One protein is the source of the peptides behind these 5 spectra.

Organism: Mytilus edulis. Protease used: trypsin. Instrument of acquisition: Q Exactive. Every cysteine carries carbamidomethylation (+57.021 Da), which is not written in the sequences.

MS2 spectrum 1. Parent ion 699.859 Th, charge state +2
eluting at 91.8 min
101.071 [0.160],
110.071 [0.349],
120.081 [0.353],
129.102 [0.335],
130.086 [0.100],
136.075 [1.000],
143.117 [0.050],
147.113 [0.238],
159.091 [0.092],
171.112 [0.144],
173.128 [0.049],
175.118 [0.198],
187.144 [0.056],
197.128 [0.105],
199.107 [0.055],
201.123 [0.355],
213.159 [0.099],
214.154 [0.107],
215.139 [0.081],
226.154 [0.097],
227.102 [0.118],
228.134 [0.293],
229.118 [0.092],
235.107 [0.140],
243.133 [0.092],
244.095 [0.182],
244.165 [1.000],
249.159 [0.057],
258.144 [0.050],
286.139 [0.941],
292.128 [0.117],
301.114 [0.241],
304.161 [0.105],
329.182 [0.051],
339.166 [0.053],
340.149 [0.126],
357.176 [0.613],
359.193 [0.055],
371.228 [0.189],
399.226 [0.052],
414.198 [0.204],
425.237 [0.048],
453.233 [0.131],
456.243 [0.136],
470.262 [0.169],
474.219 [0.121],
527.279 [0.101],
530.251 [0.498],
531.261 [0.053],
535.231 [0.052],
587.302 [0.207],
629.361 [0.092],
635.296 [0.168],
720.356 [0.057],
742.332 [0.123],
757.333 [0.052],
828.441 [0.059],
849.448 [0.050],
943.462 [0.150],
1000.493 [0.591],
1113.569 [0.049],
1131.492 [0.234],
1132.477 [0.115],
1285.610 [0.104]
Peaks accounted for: 147.113 = y1+, 244.165 = y2+, 359.193 = y3+, 474.219 = y4+, 587.302 = y5+, 828.441 = y7+, 943.462 = y8+, 1000.493 = y9+, 1113.569 = y10+, 1285.610 = y12+, 171.112 = b2+, 286.139 = b3+, 399.226 = b4+, 456.243 = b5+, 129.102 = y1-H2O+, 130.086 = y1-NH3+, 226.154 = y2-H2O+, 143.117 = a2+, 258.144 = a3+, 371.228 = a4+, 301.114 = int GDQ, 357.176 = int DQI, 414.198 = int IGDQ, 470.262 = int DQIL, 101.071 = Q immonium
Sequence: LGDIGDQILDDPK
Confidence in the match: almost certain, 99%
Not ruled out: -

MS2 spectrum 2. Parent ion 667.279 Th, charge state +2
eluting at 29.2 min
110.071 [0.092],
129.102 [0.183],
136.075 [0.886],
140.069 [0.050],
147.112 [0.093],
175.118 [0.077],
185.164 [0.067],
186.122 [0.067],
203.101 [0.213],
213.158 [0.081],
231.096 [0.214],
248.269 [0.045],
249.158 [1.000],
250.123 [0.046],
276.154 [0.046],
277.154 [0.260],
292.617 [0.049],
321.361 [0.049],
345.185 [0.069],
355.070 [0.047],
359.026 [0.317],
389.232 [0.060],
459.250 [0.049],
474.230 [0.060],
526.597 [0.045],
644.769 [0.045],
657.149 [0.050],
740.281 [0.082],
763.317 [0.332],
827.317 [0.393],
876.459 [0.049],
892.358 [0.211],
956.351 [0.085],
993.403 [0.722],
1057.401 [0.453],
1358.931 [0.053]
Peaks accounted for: 175.118 = y1+, 740.281 = y6+, 827.317 = y7+, 956.351 = y8+, 1057.401 = y9+, 277.154 = b2+, 345.185 = y3-CH4SO+, 474.230 = y4-CH4SO+, 763.317 = y7-CH4SO+, 892.358 = y8-CH4SO+, 993.403 = y9-CH4SO+, 249.158 = a2+, 203.101 = int TE-CO, 231.096 = int TE, 136.075 = Y immonium
Sequence: YITESSDEM[+15.9949]SR
Confidence in the match: almost certain, 99%
Not ruled out: -

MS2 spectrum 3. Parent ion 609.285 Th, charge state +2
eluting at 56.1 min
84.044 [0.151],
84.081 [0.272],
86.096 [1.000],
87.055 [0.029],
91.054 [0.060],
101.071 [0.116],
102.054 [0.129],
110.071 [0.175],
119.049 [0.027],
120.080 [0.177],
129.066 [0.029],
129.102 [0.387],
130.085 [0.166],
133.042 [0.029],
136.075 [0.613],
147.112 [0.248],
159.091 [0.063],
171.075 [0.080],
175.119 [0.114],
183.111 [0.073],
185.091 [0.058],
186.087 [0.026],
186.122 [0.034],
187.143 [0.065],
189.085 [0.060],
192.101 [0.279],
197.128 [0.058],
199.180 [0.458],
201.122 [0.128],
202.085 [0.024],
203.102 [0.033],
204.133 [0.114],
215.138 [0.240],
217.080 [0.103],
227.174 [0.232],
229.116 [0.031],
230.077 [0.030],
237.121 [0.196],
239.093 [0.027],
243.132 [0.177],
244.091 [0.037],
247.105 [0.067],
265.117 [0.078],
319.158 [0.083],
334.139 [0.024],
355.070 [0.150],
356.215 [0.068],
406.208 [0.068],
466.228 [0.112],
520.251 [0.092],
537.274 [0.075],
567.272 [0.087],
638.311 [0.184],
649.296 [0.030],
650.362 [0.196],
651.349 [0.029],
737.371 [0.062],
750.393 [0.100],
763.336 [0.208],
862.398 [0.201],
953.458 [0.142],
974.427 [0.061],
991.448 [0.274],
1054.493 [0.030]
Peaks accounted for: 147.112 = y1+, 204.133 = y2+, 319.158 = y3+, 466.228 = y4+, 567.272 = y5+, 638.311 = y6+, 737.371 = y7+, 953.458 = y9+, 1054.493 = y10+, 265.117 = b2+, 129.102 = y1-H2O+, 130.085 = y1-NH3+, 186.122 = y2-H2O+, 247.105 = b2-H2O+, 334.139 = b3-H2O+, 237.121 = a2+, 84.044 = E-H2O immonium, 84.081 = K-NH3 immonium, 102.054 = E immonium, 120.080 = F immonium, 136.075 = Y immonium
Sequence: YTSEVATFDGK
Confidence in the match: almost certain, 99%
Not ruled out: -
Looks chimeric with: LLEVNENCVK/2 at m/z 609.31, with 227.174 = b2+, 356.215 = b3+, 406.208 = y3+, 520.251 = y4+, 649.296 = y5+, 763.336 = y6+, 862.398 = y7+, 991.448 = y8+

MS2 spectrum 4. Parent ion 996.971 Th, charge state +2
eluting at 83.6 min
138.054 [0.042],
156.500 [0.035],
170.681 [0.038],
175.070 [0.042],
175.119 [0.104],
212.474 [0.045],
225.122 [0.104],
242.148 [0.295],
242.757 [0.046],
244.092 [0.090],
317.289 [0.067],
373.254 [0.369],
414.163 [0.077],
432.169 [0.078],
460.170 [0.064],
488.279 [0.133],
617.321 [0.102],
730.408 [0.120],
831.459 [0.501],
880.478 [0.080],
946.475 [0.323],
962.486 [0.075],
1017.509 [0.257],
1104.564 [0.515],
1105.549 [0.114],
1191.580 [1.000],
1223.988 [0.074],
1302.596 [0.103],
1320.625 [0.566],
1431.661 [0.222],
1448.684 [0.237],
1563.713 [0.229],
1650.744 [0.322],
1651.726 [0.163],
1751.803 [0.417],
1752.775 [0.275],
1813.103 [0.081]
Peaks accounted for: 175.119 = y1+, 373.254 = y3+, 488.279 = y4+, 617.321 = y5+, 730.408 = y6+, 831.459 = y7+, 946.475 = y8+, 1017.509 = y9+, 1104.564 = y10+, 1191.580 = y11+, 1320.625 = y12+, 1448.684 = y13+, 1563.713 = y14+, 1650.744 = y15+, 1751.803 = y16+, 242.148 = b2+, 1302.596 = y12-H2O+, 1431.661 = y13-NH3+, 225.122 = b2-NH3+, 175.070 = int SS, 244.092 = int DQ, 432.169 = int QTSD
Sequence: LQTSDQESSADTIEDVVR
Confidence in the match: almost certain, 99%
Not ruled out: -

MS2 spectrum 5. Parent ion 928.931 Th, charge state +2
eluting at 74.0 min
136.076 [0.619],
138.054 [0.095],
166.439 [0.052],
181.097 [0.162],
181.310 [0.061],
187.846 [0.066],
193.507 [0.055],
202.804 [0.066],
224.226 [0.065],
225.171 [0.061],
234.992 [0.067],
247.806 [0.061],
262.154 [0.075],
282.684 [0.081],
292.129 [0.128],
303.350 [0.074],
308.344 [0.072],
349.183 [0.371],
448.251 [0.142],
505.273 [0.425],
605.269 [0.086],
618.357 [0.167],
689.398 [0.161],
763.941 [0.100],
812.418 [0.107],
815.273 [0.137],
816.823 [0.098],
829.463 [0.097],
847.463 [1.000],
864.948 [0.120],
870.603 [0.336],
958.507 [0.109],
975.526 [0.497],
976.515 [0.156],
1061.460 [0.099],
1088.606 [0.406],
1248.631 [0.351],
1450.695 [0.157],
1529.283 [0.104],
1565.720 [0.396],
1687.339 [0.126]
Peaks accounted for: 262.154 = y2+, 349.183 = y3+, 448.251 = y4+, 505.273 = y5+, 618.357 = y6+, 689.398 = y7+, 847.463 = y9+, 975.526 = y10+, 1088.606 = y11+, 1248.631 = y12+, 1450.695 = y14+, 1565.720 = y15+, 292.129 = b2+, 136.076 = Y immonium
Sequence: YQDSDCLQGTALGVSSR
Confidence in the match: highly likely, 90%
Not ruled out: -

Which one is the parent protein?
CNTNAP2 (MEDL_49520, A0A8S3TT67).

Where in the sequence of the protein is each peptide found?
YQDSDCLQGTALGVSSR (29-45), YTSEVATFDGK (187-197), LQTSDQESSADTIEDVVR (447-464), YITESSDEMSR (919-929), LGDIGDQILDDPK (1141-1153).

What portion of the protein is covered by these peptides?
5%, that is 70 of 1314 residues.